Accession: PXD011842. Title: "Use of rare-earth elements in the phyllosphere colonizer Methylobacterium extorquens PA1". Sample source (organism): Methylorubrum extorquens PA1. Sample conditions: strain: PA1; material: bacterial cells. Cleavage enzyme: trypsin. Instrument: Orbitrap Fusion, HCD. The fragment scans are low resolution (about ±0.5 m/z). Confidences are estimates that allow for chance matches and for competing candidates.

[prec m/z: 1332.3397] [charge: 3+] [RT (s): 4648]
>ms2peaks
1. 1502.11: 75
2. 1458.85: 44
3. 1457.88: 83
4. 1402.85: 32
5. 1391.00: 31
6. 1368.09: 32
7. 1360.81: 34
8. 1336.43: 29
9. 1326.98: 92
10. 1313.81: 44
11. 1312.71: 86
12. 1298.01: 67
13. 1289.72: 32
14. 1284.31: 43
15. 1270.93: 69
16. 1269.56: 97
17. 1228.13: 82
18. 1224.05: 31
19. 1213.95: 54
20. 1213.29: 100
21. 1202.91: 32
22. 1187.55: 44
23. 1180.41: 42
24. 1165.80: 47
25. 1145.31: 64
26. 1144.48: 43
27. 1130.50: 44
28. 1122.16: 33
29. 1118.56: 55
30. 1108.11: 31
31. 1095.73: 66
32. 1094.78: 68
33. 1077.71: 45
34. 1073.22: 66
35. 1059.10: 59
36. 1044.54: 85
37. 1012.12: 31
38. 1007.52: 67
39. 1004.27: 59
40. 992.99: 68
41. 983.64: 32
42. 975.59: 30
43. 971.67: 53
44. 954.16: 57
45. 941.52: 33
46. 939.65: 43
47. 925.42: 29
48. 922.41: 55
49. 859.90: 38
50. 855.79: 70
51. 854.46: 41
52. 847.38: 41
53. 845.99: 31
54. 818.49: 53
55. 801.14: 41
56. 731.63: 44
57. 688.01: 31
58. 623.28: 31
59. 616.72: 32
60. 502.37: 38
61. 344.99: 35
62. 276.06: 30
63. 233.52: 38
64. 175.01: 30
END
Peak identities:
1269.56	b24^2+
1457.88	y14
1094.78	b21^2+
1298.01	b25^2+
1004.27	y19^2+
1059.10	b20^2+
922.41	b9
1144.48	b22^2+
502.37	y4
276.06	y2
975.59	y8-18
Proposed peptide: TVAVYSDADRDAVHVAMADEAVHIGPAPAAQSYLLIEK via the M+1 peak
How sure: 25%
Lower-ranked matches: TVAVYSDADR(+0.98)DAVHVAMADEAVHIGPAPAAQSYLLIEK (10%); anything else (65%)
Observed mass: 3993.997 Da (M+1 peak)